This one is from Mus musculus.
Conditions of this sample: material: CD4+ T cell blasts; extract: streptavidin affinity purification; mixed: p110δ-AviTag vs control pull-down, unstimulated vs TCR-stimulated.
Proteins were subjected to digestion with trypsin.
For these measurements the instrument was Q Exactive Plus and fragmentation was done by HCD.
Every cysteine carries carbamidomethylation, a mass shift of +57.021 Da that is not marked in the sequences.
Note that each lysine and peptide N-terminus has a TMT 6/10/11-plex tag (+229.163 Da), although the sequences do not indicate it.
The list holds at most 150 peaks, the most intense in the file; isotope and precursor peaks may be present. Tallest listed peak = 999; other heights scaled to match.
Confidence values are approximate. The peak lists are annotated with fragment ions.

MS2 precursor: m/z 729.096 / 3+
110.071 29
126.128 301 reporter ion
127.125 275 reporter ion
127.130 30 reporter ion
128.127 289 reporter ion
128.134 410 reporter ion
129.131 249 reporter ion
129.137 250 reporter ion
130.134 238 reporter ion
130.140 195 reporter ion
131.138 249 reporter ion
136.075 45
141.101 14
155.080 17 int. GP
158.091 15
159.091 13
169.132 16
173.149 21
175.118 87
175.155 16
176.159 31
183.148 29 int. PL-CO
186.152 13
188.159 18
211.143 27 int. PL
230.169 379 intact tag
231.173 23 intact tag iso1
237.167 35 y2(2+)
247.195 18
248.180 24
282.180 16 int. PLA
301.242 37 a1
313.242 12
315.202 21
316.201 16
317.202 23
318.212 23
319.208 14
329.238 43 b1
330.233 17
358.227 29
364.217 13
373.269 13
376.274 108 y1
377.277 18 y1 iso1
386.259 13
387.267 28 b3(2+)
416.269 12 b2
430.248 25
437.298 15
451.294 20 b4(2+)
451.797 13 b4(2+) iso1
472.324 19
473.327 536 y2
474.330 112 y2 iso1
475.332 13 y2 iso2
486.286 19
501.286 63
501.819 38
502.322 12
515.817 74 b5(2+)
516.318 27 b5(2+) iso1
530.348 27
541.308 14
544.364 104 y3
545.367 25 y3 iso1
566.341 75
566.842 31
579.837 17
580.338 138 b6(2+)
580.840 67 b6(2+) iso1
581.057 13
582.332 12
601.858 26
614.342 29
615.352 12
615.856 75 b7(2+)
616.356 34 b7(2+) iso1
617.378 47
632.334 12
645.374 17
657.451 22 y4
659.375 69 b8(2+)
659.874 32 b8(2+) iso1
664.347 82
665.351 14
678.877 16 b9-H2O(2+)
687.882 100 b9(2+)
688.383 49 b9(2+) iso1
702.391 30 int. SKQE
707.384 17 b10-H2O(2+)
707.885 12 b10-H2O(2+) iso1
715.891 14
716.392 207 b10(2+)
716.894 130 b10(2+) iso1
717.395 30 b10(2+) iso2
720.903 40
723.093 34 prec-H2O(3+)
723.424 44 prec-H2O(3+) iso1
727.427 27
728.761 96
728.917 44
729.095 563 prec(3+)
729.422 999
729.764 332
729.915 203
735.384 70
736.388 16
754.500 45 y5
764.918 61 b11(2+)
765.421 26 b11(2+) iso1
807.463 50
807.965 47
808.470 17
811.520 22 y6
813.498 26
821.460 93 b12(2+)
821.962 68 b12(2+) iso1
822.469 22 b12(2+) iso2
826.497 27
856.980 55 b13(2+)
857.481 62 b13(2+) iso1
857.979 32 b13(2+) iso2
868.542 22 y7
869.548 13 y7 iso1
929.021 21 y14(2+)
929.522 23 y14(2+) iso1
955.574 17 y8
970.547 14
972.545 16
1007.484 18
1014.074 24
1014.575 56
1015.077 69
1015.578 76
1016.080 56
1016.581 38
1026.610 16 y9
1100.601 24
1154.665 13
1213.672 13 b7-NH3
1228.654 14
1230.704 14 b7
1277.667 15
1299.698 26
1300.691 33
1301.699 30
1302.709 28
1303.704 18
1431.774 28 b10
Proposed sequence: VSKQEEASGGPLAPK (confidence 99%)
Modified residues: only the fixed ones; Bonds covered: 14 of 14; Protein: Vasodilator-stimulated phosphoprotein (Vasp, P70460); Residues: 234-248; Taxon: Mus musculus; Precursor neutral mass: 2184.266 Da; Stretches of unproven order: none